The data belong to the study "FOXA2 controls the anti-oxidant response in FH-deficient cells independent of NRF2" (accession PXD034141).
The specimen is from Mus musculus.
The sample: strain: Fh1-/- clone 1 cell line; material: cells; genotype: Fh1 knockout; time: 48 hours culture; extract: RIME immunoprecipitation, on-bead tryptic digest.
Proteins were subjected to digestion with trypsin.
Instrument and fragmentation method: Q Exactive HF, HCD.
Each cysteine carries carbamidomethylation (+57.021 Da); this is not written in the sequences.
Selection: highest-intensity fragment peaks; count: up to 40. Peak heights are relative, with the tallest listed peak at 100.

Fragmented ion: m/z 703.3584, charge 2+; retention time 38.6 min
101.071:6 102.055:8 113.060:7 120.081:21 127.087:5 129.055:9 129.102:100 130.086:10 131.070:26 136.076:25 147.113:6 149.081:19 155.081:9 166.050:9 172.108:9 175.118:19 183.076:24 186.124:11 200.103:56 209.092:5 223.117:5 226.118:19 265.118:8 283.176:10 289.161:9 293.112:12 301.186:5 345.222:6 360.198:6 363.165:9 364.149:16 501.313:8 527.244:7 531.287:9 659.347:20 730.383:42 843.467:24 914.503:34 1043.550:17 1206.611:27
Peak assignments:
200.103  b2
730.383  y5
914.503  y7
1206.611  y9
136.076  immonium Y
843.467  y6
183.076  b2-NH3
659.347  y4
175.118  y1
1043.550  y8
364.149  internal YEA
293.112  internal YE
289.161  y2
531.287  y3
172.108  a2
363.165  b3
102.055  immonium E
265.118  internal YE-CO
101.071  immonium Q
Proposed sequence: AQYEALAQK(+114.03)NR
Estimated confidence: 0.90
PTMs: glutarylation on K9
Molecular formula: C60H96N18O21
Calculated monoisotopic mass: 1404.6997 Da
Mass error: +1.8 ppm
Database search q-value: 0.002
Source protein: Keratin, type I cytoskeletal 18 (Krt18, P05784)
Protein's organism: Mus musculus
Neutral mass: 1404.702 Da
Order not shown by the fragments: A1-Q2